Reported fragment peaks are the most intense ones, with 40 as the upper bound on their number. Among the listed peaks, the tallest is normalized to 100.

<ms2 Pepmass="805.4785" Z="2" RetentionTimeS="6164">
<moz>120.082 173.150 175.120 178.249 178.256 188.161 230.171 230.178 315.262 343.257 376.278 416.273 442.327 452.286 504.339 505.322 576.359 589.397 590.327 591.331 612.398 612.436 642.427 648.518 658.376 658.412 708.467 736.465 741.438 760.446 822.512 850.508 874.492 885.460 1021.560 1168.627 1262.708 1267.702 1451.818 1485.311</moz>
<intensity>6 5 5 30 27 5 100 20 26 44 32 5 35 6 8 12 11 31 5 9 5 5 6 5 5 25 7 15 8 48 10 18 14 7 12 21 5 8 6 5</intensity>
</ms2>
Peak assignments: [(376.278, "y1 +K[+229.1629]"), (505.322, "y2 +E"), (576.359, "y3 +A"), (760.446, "y5 +PS"), (874.492, "y6 +N"), (1021.560, "y7 +F"), (1168.627, "y8 +F"), (1267.702, "y9 +V"), (343.257, "b1 +[+229.1629]-I"), (442.327, "b2 +V"), (589.397, "b3 +F"), (736.465, "b4 +F"), (850.508, "b5 +N"), (315.262, "a1"), (708.467, "a4"), (822.512, "a5"), (120.082, "F immonium"), (230.171, "cleaved tag")]
Rank 1: [+229.1629]-IVFFNPSAEK[+229.1629], 0.99
Mods: a TMT 6/10/11-plex tag on the N-terminus and a TMT 6/10/11-plex tag on K10 | Matched intensity: 69% | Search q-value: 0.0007 | Source protein: PAS modulated sigma54 specific transcriptional regulator, Fis family (Dhaf_2866, B8FXH0) | Position in protein: 163-172 | Protein's organism: Desulfitobacterium hafniense | Measured neutral mass: 1608.942 Da | Residues whose order the peaks leave open: P6-S7

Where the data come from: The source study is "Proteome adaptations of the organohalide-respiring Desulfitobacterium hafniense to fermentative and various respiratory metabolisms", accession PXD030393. The sample was prepared from Desulfitobacterium hafniense DCB-2. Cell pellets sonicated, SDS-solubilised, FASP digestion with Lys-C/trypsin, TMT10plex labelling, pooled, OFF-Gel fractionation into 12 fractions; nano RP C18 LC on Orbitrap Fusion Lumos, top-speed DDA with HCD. The sample: strain: DCB-2; material: cells; extract: OFF-Gel peptide fraction; fraction: 07. The proteins were cleaved with trypsin. Instrument: Orbitrap Fusion Lumos (fragmentation by HCD).